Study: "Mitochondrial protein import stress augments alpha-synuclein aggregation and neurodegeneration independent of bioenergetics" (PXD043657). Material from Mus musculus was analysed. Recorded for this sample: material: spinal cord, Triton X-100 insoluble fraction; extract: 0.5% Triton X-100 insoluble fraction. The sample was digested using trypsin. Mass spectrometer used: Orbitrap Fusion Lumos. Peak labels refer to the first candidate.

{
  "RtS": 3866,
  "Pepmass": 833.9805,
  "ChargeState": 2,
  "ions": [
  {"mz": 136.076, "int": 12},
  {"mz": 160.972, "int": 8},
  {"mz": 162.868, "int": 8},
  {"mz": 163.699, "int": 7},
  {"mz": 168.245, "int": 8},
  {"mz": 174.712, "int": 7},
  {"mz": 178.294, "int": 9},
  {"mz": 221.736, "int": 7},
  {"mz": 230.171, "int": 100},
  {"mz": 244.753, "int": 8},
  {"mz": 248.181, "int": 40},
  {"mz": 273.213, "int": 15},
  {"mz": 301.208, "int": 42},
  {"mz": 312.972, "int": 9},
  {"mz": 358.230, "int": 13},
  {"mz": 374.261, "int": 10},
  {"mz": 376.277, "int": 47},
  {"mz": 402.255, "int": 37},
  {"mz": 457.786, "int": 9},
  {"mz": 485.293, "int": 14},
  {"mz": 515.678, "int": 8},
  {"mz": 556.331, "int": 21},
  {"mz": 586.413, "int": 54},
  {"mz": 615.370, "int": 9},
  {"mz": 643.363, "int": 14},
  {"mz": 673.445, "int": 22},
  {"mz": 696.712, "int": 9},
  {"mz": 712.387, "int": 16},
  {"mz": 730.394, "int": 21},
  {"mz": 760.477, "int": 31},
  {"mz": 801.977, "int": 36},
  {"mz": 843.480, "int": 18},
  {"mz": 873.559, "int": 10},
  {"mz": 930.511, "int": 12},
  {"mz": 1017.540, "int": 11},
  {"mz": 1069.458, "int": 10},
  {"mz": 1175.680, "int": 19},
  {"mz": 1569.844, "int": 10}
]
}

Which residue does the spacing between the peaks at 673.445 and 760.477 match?
That is a gap of 87.032, so it matches serine (S) (residue mass 87.032).

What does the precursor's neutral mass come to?
1665.946 Da, the result of (m/z minus 1.00728) times 2.

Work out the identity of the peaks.
376.277 = y1; 586.413 = y3; 673.445 = y4; 760.477 = y5; 873.559 = y6; 301.208 = b1; 402.255 = b2; 485.293 = b3-64; 556.331 = b4-64; 643.363 = b5-64; 730.394 = b6-64; 843.480 = b7-64; 930.511 = b8-64; 1017.540 = b9-64; 273.213 = a1; 374.261 = a2; 801.977 = parent-64^2; 230.171 = tag ion

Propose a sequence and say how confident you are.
{"(+229.16)-ATM(+15.99)ASSLSSPLK(+229.16)": "very strong, 99%"}

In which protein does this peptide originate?
480-kDa ankyrinG (Ank3, W6PPR4), residues 1693 to 1704.

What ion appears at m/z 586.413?
That peak, m/z 586.413, is y3: the last 3 residues (PLK), charge 1+.